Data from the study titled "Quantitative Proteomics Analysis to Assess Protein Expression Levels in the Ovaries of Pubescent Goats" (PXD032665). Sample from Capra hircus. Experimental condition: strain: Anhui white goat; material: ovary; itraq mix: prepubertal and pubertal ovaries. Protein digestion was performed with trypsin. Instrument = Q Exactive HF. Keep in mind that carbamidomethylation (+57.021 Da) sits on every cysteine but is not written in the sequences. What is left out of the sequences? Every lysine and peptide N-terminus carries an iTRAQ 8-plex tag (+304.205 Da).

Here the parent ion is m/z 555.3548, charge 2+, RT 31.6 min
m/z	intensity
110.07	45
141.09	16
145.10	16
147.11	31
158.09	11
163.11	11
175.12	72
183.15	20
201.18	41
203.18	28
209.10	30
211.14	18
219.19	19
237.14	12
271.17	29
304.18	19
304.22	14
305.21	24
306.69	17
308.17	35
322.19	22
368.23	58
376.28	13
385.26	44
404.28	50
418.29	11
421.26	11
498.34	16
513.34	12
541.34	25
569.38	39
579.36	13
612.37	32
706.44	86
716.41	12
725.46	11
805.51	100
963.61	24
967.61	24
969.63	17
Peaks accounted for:
- y1, 175.12
- y3, 385.26
- y4, 498.34
- y5, 569.38
- y6, 706.44
- b1, 404.28
- b2, 541.34
- b3, 612.37
- b4, 725.46
- y1-NH3, 158.09
- y2-NH3, 271.17
- y3-NH3, 368.23
- a1, 376.28
- a2, 513.34
- internal IP-CO, 183.15
- internal HA, 209.10
- internal IP, 211.14
- internal HAI, 322.19
- imm(H), 110.07
Call: VHAIPLR
Match probability: 99%
Lower-ranked matches: none
Modified residues: only the fixed ones | Precursor error: -6.6 ppm | Share of listed intensity explained: 56% | Backbone bonds with an ion: 5 of 6 | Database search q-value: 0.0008 | Measured neutral mass: 1108.695 Da